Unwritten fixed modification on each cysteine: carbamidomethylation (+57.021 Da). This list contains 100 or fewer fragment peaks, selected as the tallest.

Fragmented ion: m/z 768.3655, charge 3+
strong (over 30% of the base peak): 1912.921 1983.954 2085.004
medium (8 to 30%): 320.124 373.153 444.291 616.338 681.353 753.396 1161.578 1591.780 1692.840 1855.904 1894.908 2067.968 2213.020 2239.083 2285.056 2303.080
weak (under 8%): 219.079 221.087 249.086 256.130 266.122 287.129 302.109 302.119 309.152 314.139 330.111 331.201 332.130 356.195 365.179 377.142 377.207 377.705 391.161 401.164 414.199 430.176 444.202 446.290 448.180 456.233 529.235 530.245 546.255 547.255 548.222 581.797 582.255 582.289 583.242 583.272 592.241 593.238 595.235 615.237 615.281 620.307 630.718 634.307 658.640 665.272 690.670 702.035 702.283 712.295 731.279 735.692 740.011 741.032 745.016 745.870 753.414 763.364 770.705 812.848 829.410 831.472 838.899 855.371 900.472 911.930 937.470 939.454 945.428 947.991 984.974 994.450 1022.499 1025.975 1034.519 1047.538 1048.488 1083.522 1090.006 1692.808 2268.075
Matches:
1. AM[Oxidation]TAGYTTESLNFFHGDLGVR 99%
Precursor error: +2.5 ppm; Bonds covered: 14 of 20; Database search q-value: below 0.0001; Neutral mass: 2302.075 Da; Residues the ladder does not order: A1-M2, S10-L11, G16-D17, L18-R21
Annotated peaks:
  219.079 b2+
  256.130 b3-CH4SO+
  302.119 b3-H2O+
  320.124 b3+
  373.153 b4-H2O+
  377.207 y7++
  391.161 b4+
  430.176 b5-H2O+
  444.291 y4+
  448.180 b5+
  593.238 b6-H2O+
  616.338 y6+
  681.353 y12++
  712.295 b7+
  745.870 y13++
  753.396 y7+
  900.472 y8+
  1047.538 y9+
  1161.578 y10+
  1591.780 y14+
  1692.840 y15+
  1855.904 y16+
  1894.908 y17-H2O+
  1912.921 y17+
  1983.954 y18+
  2067.968 y19-NH3+
  2085.004 y19+
  2303.080 p+

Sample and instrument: The sample was sourced from Flavobacterium johnsoniae. Sample conditions: medium: CYE medium. The enzyme used for digestion was trypsin. Acquisition instrument: timsTOF Pro.